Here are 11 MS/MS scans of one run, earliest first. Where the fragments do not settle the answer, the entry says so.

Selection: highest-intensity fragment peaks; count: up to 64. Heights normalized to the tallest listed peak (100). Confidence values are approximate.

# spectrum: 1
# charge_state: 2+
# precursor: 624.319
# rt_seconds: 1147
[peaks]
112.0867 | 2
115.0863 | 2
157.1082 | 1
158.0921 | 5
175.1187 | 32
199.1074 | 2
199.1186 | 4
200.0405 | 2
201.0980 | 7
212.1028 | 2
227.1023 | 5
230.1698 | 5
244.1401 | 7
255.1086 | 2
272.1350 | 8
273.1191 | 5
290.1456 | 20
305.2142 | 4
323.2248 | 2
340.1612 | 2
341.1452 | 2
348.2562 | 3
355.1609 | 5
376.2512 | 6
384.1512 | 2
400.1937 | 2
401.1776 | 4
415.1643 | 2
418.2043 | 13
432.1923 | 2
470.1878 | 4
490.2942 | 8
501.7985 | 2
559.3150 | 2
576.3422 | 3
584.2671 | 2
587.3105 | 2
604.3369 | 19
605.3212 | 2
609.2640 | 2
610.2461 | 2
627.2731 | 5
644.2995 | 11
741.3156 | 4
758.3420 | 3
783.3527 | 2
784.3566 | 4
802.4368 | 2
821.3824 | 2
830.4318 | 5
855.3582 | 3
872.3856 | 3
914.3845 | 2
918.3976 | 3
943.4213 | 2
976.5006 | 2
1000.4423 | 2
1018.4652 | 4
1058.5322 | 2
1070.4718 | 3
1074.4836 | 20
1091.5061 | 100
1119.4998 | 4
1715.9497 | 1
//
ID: (tmtpro)-ANNPEQN(deam)R
Confidence: very high
Next best: nothing close
PTMs: a TMTpro tag on the N-terminus and deamidation on N7 | Explained intensity: 46% | Backbone bonds with an ion: 6 of 7 | Protein match: Staphylococcal nuclease domain-containing protein 1 (Snd1, Q78PY7) | Position in protein: 141-148 | Order not fixed by the main ion series: P4-E5
Fragment annotation: 175.12 [y1 +R]; 290.15 [y2 +N(deam)]; 418.20 [y3 +Q]; 644.30 [y5 +PE]; 758.34 [y6 +N]; 872.39 [y7 +N]; 376.25 [b1 +(tmtpro)-A]; 490.29 [b2 +N]; 604.34 [b3 +N]; 830.43 [b5 +PE]; 157.11 [y1-H2O]; 158.09 [y1-NH3]; 272.14 [y2-H2O]; 273.12 [y2-NH3]; 400.19 [y3-H2O]; 401.18 [y3-NH3]; 627.27 [y5-NH3]; 741.32 [y6-NH3]; 855.36 [y7-NH3]; 587.31 [b3-NH3]; 348.26 [a1]; 576.34 [a3]; 802.44 [a5]; 341.15 [internal NPE]; 355.16 [internal PEQ]; 470.19 [internal PEQN(deam)]; 112.09 [immonium R-NH3]; 305.21 [cleaved tag]

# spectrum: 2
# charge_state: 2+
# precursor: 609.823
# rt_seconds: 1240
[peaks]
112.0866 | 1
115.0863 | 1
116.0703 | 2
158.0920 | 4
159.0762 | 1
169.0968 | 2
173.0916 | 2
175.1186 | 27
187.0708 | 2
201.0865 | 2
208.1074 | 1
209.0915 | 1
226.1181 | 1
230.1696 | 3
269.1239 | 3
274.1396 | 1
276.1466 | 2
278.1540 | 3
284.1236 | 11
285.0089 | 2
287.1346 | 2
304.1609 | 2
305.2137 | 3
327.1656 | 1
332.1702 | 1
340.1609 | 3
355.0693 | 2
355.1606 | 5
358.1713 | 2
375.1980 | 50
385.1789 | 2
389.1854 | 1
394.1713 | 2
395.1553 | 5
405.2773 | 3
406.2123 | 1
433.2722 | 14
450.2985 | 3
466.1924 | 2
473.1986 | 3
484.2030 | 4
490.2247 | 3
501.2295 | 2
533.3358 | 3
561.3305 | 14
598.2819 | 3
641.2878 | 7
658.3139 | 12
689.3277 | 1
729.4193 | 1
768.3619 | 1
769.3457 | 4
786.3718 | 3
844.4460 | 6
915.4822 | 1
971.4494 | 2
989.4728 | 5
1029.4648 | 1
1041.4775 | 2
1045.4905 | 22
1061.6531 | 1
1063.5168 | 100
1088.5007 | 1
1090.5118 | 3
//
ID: (tmtpro)-QQPADAER
Confidence: very high
Next best: nothing close
PTMs: a TMTpro tag on the N-terminus | Explained intensity: 52% | Backbone bonds with an ion: 6 of 7 | Order not fixed by the main ion series: P3-A4
Fragment annotation: 175.12 [y1 +R]; 304.16 [y2 +E]; 375.20 [y3 +A]; 490.22 [y4 +D]; 658.31 [y6 +PA]; 786.37 [y7 +Q]; 433.27 [b1 +(tmtpro)-Q]; 561.33 [b2 +Q]; 729.42 [b4 +PA]; 844.45 [b5 +D]; 915.48 [b6 +A]; 158.09 [y1-NH3]; 287.13 [y2-NH3]; 358.17 [y3-NH3]; 473.20 [y4-NH3]; 641.29 [y6-NH3]; 768.36 [y7-H2O]; 769.35 [y7-NH3]; 385.18 [y7-NH3^2+]; 405.28 [a1]; 533.34 [a2]; 159.08 [internal AD-CO]; 169.10 [internal PA]; 173.09 [internal AE-CO]; 187.07 [internal AD]; 201.09 [internal AE]; 226.12 [internal QP]; 284.12 [internal PAD]; 355.16 [internal PADA]; 484.20 [internal PADAE]; 112.09 [immonium R-NH3]; 305.21 [cleaved tag]

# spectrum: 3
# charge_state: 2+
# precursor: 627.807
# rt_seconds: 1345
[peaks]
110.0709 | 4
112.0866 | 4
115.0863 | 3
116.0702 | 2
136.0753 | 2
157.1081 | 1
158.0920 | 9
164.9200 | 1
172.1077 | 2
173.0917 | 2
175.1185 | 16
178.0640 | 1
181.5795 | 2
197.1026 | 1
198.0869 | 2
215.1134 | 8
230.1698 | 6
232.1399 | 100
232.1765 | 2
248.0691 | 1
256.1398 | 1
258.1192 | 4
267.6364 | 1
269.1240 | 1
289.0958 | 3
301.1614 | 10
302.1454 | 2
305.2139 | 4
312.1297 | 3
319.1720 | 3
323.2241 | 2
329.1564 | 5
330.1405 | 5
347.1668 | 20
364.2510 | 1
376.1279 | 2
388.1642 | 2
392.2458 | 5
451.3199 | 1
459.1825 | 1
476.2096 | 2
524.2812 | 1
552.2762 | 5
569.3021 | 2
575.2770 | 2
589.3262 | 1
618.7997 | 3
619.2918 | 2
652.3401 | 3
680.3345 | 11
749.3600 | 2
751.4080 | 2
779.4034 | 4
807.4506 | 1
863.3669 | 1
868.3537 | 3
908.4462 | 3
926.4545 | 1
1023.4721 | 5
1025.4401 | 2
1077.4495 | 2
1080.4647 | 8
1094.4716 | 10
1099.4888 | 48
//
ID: (tmtpro)-SC(cam)QVEN(deam)GR
Confidence: very high
Next best: nothing close
PTMs: a TMTpro tag on the N-terminus, carbamidomethylation on C2 and deamidation on N6 | Explained intensity: 62% | Backbone bonds with an ion: 7 of 7 | Order not fixed by the main ion series: none
Fragment annotation: 175.12 [y1 +R]; 232.14 [y2 +G]; 347.17 [y3 +N(deam)]; 476.21 [y4 +E]; 575.28 [y5 +V]; 863.37 [y7 +C(cam)Q]; 392.25 [b1 +(tmtpro)-S]; 552.28 [b2 +C(cam)]; 680.33 [b3 +Q]; 779.40 [b4 +V]; 908.45 [b5 +E]; 1023.47 [b6 +N(deam)]; 157.11 [y1-H2O]; 158.09 [y1-NH3]; 215.11 [y2-NH3]; 329.16 [y3-H2O]; 330.14 [y3-NH3]; 459.18 [y4-NH3]; 364.25 [a1]; 524.28 [a2]; 652.34 [a3]; 751.41 [a4]; 618.80 [prec-H2O^2+]; 619.29 [prec-NH3^2+]; 289.10 [internal C(cam)Q]; 388.16 [internal C(cam)QV]; 112.09 [immonium R-NH3]; 305.21 [cleaved tag]

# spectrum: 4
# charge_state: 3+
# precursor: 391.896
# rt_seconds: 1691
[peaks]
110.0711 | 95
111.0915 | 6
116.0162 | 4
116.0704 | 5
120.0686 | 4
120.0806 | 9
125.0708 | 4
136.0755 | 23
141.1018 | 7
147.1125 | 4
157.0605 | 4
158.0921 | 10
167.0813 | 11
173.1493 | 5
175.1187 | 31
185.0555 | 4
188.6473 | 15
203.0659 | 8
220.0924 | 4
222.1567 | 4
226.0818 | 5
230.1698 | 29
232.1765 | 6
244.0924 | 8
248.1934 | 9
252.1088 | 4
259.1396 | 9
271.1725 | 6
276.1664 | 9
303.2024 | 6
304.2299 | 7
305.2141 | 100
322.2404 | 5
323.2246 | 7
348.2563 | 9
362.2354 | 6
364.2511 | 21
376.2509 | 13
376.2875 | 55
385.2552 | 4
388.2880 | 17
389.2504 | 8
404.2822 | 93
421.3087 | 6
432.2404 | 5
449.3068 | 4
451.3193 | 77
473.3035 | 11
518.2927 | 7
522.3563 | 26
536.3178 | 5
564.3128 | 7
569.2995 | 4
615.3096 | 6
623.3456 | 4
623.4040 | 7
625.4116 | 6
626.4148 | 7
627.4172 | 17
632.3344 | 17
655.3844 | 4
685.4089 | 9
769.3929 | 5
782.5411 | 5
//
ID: (tmtpro)-VHNEITR at M+1
Confidence: high
Next best: nothing close
PTMs: a TMTpro tag on the N-terminus | Explained intensity: 49% | Backbone bonds with an ion: 6 of 6 | Order not fixed by the main ion series: none
Fragment annotation: 175.12 [y1 +R]; 276.17 [y2 +T]; 389.25 [y3 +I]; 518.29 [y4 +E]; 632.33 [y5 +N]; 769.39 [y6 +H]; 404.28 [b1 +(tmtpro)-V]; 271.17 [b2^2+ +H]; 655.38 [b3 +N]; 158.09 [y1-NH3]; 259.14 [y2-NH3]; 615.31 [y5-NH3]; 376.29 [a1]; 110.07 [immonium H]; 305.21 [cleaved tag]

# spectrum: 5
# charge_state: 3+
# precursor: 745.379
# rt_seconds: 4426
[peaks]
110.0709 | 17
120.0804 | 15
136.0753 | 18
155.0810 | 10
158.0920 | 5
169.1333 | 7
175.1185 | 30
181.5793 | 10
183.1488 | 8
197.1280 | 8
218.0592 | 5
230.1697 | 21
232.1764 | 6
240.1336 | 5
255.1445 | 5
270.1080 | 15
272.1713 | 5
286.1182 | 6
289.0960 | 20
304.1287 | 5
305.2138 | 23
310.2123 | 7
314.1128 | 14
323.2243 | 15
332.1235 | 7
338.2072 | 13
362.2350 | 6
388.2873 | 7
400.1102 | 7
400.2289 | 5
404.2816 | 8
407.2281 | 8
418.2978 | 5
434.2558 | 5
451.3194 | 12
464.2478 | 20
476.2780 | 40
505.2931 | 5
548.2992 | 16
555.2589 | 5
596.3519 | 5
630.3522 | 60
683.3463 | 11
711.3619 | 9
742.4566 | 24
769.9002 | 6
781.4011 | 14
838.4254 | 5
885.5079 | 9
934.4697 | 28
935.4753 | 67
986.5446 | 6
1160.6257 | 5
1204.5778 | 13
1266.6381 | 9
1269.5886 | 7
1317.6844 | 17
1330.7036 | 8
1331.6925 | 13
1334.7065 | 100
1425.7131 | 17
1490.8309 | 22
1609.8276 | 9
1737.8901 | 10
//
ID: (tmtpro)-GNPGPVGFPGDPGPPGEAGPR at M+1
Confidence: high
Next best: nothing close
PTMs: a TMTpro tag on the N-terminus | Explained intensity: 34% | Backbone bonds with an ion: 8 of 20 | Protein match: Collagen alpha-2(XI) chain (Col11a2, Q64739) | Position in protein: 1264-1284 | Order not fixed by the main ion series: P3-G4, P5-D11, P12-P14, P15-E17, A18-G19
Fragment annotation: 175.12 [y1 +R]; 272.17 [y2 +P]; 400.23 [y4 +AG]; 683.35 [y7 +PGE]; 934.47 [y10 +PGP]; 362.24 [b1 +(tmtpro)-G]; 476.28 [b2 +N]; 630.35 [b4 +PG]; 158.09 [y1-NH3]; 255.14 [y2-NH3]; 270.11 [internal PGD]; 120.08 [immonium F]; 305.21 [cleaved tag]; 935.48 [y10 isotope]

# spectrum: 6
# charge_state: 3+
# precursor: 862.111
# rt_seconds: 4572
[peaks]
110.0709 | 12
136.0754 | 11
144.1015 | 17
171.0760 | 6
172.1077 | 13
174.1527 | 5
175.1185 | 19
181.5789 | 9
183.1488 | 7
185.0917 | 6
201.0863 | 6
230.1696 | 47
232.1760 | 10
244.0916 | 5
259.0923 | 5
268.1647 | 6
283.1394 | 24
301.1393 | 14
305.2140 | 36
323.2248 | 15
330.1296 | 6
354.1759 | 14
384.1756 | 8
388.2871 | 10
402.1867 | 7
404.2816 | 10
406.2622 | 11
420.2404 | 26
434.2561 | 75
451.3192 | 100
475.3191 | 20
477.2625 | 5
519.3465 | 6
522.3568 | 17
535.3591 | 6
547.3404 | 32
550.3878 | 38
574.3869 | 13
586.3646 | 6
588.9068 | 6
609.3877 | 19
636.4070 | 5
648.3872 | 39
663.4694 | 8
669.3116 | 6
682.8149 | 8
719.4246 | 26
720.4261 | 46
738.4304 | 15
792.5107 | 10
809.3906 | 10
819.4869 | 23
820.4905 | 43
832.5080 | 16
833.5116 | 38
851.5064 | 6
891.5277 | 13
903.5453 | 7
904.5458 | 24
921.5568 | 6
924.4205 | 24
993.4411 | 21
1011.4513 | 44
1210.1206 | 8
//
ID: (tmtpro)-N(deam)GTSGSDSPGQAVEAEEIVK(tmtpro)
Confidence: very high
Next best: nothing close
PTMs: a TMTpro tag on the N-terminus, deamidation on N1 and a TMTpro tag on K20 | Explained intensity: 33% | Backbone bonds with an ion: 10 of 19 | Protein match: CTD small phosphatase-like protein 2 (Ctdspl2, Q8BG15) | Position in protein: 158-177 | Order not fixed by the main ion series: T3-S6, P9-A15
Fragment annotation: 451.32 [y1 +K(tmtpro)]; 550.39 [y2 +V]; 663.47 [y3 +I]; 792.51 [y4 +E]; 921.56 [y5 +E]; 420.24 [b1 +(tmtpro)-N(deam)]; 477.26 [b2 +G]; 809.39 [b6]; 924.42 [b7 +D]; 1011.45 [b8 +S]; 903.55 [y5-H2O]; 993.44 [b8-H2O]; 283.14 [internal PGQ]; 330.13 [internal EAE]; 354.18 [internal PGQA]; 305.21 [cleaved tag]

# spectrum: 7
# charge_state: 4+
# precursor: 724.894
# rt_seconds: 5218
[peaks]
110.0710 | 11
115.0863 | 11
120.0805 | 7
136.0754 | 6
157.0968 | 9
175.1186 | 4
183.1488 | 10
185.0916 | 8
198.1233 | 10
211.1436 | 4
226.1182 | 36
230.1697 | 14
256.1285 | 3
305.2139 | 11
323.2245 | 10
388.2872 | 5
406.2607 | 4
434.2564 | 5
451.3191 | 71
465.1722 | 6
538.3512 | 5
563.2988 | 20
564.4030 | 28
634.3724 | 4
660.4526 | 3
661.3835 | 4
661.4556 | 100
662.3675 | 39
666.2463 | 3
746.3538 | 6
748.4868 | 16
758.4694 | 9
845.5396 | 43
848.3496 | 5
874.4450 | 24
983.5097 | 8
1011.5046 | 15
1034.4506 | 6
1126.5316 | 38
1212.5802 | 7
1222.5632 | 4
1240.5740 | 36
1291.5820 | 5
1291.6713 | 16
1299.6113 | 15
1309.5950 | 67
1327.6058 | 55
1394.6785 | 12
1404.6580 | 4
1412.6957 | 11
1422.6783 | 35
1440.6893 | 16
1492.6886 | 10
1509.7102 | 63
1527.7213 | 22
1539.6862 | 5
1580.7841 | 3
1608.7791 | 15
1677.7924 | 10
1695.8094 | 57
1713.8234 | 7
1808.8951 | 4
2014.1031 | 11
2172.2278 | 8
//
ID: (tmtpro)-EEVPDHDNSLSVSIPQPSPLK(tmtpro)
Confidence: very high
Next best: nothing close
PTMs: a TMTpro tag on the N-terminus and a TMTpro tag on K21 | Explained intensity: 84% | Backbone bonds with an ion: 16 of 20 | Protein match: Aggrecan core protein (Acan, Q61282) | Position in protein: 20-40 | Order not fixed by the main ion series: P4-D5, V12-S13, I14-Q16
Fragment annotation: 451.32 [y1 +K(tmtpro)]; 564.40 [y2 +L]; 661.46 [y3 +P]; 748.49 [y4 +S]; 845.54 [y5 +P]; 434.26 [b1 +(tmtpro)-E]; 563.30 [b2 +E]; 662.37 [b3 +V]; 874.45 [b5 +PD]; 1011.50 [b6 +H]; 1126.53 [b7 +D]; 1240.57 [b8 +N]; 1327.61 [b9 +S]; 1440.69 [b10 +L]; 1527.72 [b11 +S]; 1713.82 [b13 +VS]; 1222.56 [b8-H2O]; 1309.60 [b9-H2O]; 1422.68 [b10-H2O]; 1509.71 [b11-H2O]; 1608.78 [b12-H2O]; 1695.81 [b13-H2O]; 1808.90 [b14-H2O]; 406.26 [a1]; 634.37 [a3]; 983.51 [a6]; 1212.58 [a8]; 1299.61 [a9]; 1412.70 [a10]; 157.10 [internal PS-CO]; 183.15 [internal IP-CO]; 185.09 [internal PS]; 198.12 [internal PQ-CO]; 211.14 [internal IP]; 226.12 [internal PQ]; 465.17 [internal PDHD]; 666.25 [internal PDHDNS]; 110.07 [immonium H]; 305.21 [cleaved tag]

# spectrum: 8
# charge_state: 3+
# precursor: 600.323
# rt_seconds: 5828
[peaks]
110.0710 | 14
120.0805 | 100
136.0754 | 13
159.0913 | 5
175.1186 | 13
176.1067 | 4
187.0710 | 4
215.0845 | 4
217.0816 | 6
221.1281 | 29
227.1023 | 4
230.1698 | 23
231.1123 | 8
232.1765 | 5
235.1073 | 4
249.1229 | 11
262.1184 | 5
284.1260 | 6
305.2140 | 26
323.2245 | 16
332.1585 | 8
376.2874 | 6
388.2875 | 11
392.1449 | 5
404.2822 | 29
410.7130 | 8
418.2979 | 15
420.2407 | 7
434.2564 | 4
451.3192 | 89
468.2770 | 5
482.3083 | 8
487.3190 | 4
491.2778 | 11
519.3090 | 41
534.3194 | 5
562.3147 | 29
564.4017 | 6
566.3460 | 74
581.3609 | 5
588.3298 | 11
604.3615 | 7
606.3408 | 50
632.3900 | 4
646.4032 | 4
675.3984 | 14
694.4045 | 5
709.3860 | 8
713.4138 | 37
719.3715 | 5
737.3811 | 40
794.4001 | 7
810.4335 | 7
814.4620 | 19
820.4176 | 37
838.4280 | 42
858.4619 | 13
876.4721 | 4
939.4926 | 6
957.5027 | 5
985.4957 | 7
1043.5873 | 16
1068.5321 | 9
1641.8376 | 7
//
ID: (tmtpro)-VN(deam)SMTFTFDK(tmtpro)
Confidence: very high
Next best: nothing close
PTMs: a TMTpro tag on the N-terminus, deamidation on N2 and a TMTpro tag on K10 | Explained intensity: 67% | Backbone bonds with an ion: 9 of 9 | Protein match: BOS complex subunit NOMO1 (Nomo1, Q6GQT9) | Position in protein: 532-541 | Order not fixed by the main ion series: none
Fragment annotation: 451.32 [y1 +K(tmtpro)]; 566.35 [y2 +D]; 713.41 [y3 +F]; 814.46 [y4 +T]; 404.28 [b1 +(tmtpro)-V]; 519.31 [b2 +N(deam)]; 606.34 [b3 +S]; 737.38 [b4 +M]; 838.43 [b5 +T]; 985.50 [b6 +F]; 588.33 [b3-H2O]; 719.37 [b4-H2O]; 820.42 [b5-H2O]; 1068.53 [b7-H2O]; 376.29 [a1]; 709.39 [a4]; 810.43 [a5]; 957.50 [a6]; 221.13 [internal TF-CO]; 231.11 [internal TF-H2O]; 249.12 [internal TF]; 120.08 [immonium F]; 305.21 [cleaved tag]

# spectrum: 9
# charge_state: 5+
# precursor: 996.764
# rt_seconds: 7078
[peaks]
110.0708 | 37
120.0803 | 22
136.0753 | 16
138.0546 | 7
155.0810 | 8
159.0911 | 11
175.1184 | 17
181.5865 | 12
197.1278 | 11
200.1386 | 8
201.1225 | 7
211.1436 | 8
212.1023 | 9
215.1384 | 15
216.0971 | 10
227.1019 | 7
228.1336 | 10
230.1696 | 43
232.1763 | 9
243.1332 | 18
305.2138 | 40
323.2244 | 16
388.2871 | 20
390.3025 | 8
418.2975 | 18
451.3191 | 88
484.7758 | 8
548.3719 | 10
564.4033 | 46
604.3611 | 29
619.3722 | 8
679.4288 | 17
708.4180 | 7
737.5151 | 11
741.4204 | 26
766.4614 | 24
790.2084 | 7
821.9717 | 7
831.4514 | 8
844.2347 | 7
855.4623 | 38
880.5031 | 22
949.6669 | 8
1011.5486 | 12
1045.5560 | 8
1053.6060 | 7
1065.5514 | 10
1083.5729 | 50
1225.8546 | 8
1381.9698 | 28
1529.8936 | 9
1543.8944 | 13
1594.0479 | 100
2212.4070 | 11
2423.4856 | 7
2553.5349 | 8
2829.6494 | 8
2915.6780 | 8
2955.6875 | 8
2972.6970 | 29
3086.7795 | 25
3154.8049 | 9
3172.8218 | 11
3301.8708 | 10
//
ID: (tmtpro)-K(tmtpro)IVK(tmtpro)PNGEK(tmtpro)PDEFESGISQALLELEMNSDLK(tmtpro)
Confidence: high
Next best: nothing close
PTMs: a TMTpro tag on the N-terminus, a TMTpro tag on K1, a TMTpro tag on K4, a TMTpro tag on K9 and a TMTpro tag on K31 | Explained intensity: 35% | Backbone bonds with an ion: 12 of 30 | Protein match: Small ribosomal subunit protein eS7 (Rps7, P62082) | Position in protein: 7-37 | Order not fixed by the main ion series: I2-V3, P5-S15, I17-S18, Q19-E25
Fragment annotation: 451.32 [y1 +K(tmtpro)]; 564.40 [y2 +L]; 679.43 [y3 +D]; 766.46 [y4 +S]; 880.50 [y5 +N]; 1011.55 [y6 +M]; 737.52 [b1 +(tmtpro)-K(tmtpro)]; 949.67 [b3 +IV]; 1381.97 [b4 +K(tmtpro)]; 2915.68 [b15]; 2972.70 [b16 +G]; 3172.82 [b18 +IS]; 831.45 [y12-H2O^2+]; 2955.69 [b16-NH3]; 3154.80 [b18-H2O]; 619.37 [internal GEK(tmtpro)]; 120.08 [immonium F]; 305.21 [cleaved tag]

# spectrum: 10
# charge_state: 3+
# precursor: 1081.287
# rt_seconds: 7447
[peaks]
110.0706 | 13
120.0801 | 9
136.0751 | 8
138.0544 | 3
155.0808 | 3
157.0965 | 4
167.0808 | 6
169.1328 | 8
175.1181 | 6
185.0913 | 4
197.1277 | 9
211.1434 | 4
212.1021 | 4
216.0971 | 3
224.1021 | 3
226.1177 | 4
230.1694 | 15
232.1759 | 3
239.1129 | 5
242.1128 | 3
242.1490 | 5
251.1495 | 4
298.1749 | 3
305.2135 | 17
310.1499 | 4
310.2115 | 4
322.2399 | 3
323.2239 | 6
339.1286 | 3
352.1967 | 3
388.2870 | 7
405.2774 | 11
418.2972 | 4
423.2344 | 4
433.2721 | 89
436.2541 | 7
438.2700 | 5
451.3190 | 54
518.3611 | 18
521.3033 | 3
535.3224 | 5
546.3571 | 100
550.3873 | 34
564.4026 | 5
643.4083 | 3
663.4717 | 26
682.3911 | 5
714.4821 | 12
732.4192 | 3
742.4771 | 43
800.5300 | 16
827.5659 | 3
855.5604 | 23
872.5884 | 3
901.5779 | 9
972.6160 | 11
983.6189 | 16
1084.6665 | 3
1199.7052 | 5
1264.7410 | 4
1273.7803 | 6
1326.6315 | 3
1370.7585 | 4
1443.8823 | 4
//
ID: (tmtpro)-QIPVLQTN(deam)NGPSLMGLSTIATHLVK(tmtpro)
Confidence: low
Next best: (tmtpro)-QIPVLQTNN(deam)GPSLMGLSTIATHLVK(tmtpro) [low]
Protein match: Eukaryotic translation elongation factor 1 epsilon-1 (Eef1e1, Q9D1M4) | Position in protein: 29-53
Fragment annotation under the best match: 451.32 [y1 +K(tmtpro)]; 550.39 [y2 +V]; 663.47 [y3 +L]; 800.53 [y4 +H]; 901.58 [y5 +T]; 972.62 [y6 +A]; 1273.78 [y9 +STI]; 1443.88 [y11 +GL]; 433.27 [b1 +(tmtpro)-Q]; 546.36 [b2 +I]; 643.41 [b3 +P]; 742.48 [b4 +V]; 855.56 [b5 +L]; 983.62 [b6 +Q]; 1084.67 [b7 +T]; 1370.76 [b10 +N(deam)NG]; 405.28 [a1]; 518.36 [a2]; 714.48 [a4]; 827.57 [a5]; 155.08 [internal GP]; 157.10 [internal PS-CO]; 167.08 [internal PS-H2O]; 169.13 [internal PV-CO]; 185.09 [internal PS]; 197.13 [internal PV]; 211.14 [internal IP]; 224.10 [internal GPS-H2O]; 239.11 [internal TH]; 242.11 [internal GPS]; 242.15 [internal LQ]; 251.15 [internal HL]; 298.17 [internal PSL]; 310.15 [internal ATH]; 310.21 [internal IPV]; 352.20 [internal THL]; 423.23 [internal IATH]; 438.27 [internal PVLQ]; 110.07 [immonium H]; 305.21 [cleaved tag]

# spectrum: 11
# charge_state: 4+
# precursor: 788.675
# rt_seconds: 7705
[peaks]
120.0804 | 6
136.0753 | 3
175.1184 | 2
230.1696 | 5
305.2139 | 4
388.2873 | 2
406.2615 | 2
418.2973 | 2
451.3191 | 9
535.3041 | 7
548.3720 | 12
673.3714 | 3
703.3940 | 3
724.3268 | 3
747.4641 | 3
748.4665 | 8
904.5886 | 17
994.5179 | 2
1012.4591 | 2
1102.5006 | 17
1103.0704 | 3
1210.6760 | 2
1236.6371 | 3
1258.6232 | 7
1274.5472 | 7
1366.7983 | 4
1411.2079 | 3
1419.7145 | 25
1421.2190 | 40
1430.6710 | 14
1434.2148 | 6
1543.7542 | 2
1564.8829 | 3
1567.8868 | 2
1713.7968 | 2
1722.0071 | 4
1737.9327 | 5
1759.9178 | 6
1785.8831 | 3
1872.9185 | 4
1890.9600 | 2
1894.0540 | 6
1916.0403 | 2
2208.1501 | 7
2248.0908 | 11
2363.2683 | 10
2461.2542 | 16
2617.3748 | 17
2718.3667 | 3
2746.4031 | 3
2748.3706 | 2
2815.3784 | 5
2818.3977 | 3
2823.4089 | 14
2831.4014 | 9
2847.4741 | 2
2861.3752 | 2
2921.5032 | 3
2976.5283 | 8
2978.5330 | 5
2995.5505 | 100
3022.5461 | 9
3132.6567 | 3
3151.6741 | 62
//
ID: (tmtpro)-TEPATGFIDGDLIESFLDISRPK(tmtpro) with a sodium ion in place of a proton (+21.982 Da) (unlocalised)
Confidence: high
Next best: nothing close
Protein match: DNA damage-binding protein 1 (Ddb1, Q3U1J4) | Position in protein: 1082-1104
Fragment annotation: 451.32 [y1 +K(tmtpro)]; 548.37 [y2 +P]; 904.59 [y5 +ISR]; 1366.80 [y9]; 1722.01 [y12 +LIE]; 1894.05 [y14 +GD]; 2617.37 [y21]; 2746.40 [y22 +E]; 406.26 [b1 +(tmtpro)-T]; 535.30 [b2 +E]; 703.39 [b4 +PA]; 1258.62 [b9]; 1430.67 [b11 +GD]; 1543.75 [b12 +L]; 1785.88 [b14 +IE]; 1872.92 [b15 +S]; 2248.09 [b18 +FLD]; 3151.67 [prec]; 120.08 [immonium F]; 305.21 [cleaved tag]

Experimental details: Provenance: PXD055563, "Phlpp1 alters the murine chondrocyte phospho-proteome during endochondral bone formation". The origin of the sample is Mus musculus. Recorded for this sample: material: chondrocytes; extract: total protein (unenriched); fraction: 09. enzyme=trypsin. Analysis was carried out on Orbitrap Fusion Lumos.